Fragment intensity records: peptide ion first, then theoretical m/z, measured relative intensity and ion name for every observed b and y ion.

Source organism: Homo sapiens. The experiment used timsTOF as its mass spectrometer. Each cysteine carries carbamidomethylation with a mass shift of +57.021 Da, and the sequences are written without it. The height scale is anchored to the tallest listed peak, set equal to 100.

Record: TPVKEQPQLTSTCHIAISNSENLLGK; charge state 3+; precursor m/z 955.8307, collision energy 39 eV
(426.271 86) b4,
(544.345 64) y5,
(555.314 8) b5,
(561.811 64) b10^2,
(605.327 49) b11^2,
(683.372 59) b6,
(860.938 56) b15^2,
(896.457 71) b16^2,
(961.495 91) y9,
(979.504 63) y18^2,
(1092.060 78) y20^2,
(1156.089 100) y21^2,
(1218.595 48) b22^2,
(1220.610 94) y22^2

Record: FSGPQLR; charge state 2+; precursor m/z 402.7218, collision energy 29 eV
(175.119 57) y1,
(288.203 70) y2,
(292.129 70) b3,
(389.182 82) b4,
(416.262 100) y3,
(517.241 47) b5,
(630.325 58) b6

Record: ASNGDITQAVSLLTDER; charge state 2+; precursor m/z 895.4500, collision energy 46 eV
(304.162 34) y2,
(633.320 43) y5,
(746.404 41) y6,
(787.358 45) b8,
(833.436 63) y7,
(932.505 100) y8,
(1003.542 60) y9,
(1131.600 40) y10,
(1232.648 19) y11

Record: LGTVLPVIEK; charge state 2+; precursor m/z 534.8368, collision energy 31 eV
(272.160 31) b3,
(371.229 42) b4,
(389.239 34) y3,
(488.308 23) y4,
(585.361 100) y5,
(680.434 42) b7,
(698.445 54) y6,
(797.513 12) y7,
(898.561 28) y8,
(955.582 63) y9

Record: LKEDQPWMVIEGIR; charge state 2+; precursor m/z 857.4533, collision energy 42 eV
(345.224 41) y3,
(371.229 89) b3,
(474.267 69) y4,
(486.256 59) b4,
(587.351 76) y5,
(614.314 58) b5,
(686.420 100) y6,
(711.367 82) b6,
(817.460 92) y7,
(897.446 25) b7,
(1003.539 61) y8,
(1100.592 100) y9,
(1240.639 22) b10,
(1343.678 63) y11,
(1472.720 56) y12,
(1539.788 28) b13

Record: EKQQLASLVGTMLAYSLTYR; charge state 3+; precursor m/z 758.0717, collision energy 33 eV
(439.230 8) y3,
(552.314 43) y4,
(627.346 50) b5,
(639.346 38) y5,
(698.383 100) b6,
(700.384 50) b13^2,
(802.409 65) y6,
(860.951 80) b16^2,
(873.446 43) y7,
(898.499 35) b8,
(986.531 9) y8,
(997.568 21) b9,
(1054.589 36) b10,
(1117.571 33) y9,
(1155.637 19) b11,
(1275.640 63) y11

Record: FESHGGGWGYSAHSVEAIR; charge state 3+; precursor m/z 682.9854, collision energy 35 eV
(501.209 27) b4,
(587.351 38) y5,
(674.383 79) y6,
(773.873 100) y15^2,
(811.442 32) y7,
(842.403 88) y16^2,
(858.353 35) b8,
(882.479 34) y8,
(885.919 45) y17^2,
(936.919 32) b18^2,
(969.511 6) y9